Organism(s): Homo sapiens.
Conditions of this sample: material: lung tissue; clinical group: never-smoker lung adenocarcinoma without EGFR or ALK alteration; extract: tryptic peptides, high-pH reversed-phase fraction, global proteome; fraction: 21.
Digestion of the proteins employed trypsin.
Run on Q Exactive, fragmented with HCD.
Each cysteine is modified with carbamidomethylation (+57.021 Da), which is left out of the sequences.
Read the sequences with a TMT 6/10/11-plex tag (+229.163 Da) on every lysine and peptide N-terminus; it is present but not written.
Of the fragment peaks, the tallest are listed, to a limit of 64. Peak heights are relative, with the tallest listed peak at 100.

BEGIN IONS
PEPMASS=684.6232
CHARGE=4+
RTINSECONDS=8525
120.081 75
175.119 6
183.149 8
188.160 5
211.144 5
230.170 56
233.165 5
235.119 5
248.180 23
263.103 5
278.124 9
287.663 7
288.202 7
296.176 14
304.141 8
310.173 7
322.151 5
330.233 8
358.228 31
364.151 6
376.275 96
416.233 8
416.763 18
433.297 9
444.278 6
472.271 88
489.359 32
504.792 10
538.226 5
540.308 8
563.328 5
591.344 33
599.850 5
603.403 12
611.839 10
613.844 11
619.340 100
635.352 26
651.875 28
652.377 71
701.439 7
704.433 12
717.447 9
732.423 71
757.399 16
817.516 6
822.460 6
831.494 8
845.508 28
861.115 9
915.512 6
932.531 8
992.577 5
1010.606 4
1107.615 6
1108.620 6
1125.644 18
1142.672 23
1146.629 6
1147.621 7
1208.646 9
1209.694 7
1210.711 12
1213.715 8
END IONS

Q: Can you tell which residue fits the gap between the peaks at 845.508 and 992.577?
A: With a residue mass of 147.068, phenylalanine (F) matches the gap of 147.069.

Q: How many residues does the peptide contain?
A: A total of 19 residues.

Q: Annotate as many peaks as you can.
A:
- b3, 619.340
- y1, 376.275
- b2, 472.271
- imm. F, 120.081
- b4, 732.423
- tag ion, 230.170
- a3, 591.344
- y2, 489.359
- b1, 358.228
- b5, 845.508
- y8, 1142.672
- y8-NH3, 1125.644
- y3, 603.403
- a4, 704.433
- y4, 717.447
- y5, 831.494
- internal-PL-CO, 183.149
- a1, 330.233
- y6, 932.531
- y6-NH3, 915.512
- a2, 444.278
- a5, 817.516
- internal-FD, 263.103
- y8-NH3²⁺, 563.328
- b6, 992.577
- internal-PL, 211.144
- internal-HP, 235.119

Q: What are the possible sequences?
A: QNFLLFDM(+15.99)TTHPLTNNNIK
Estimated probability: 0.99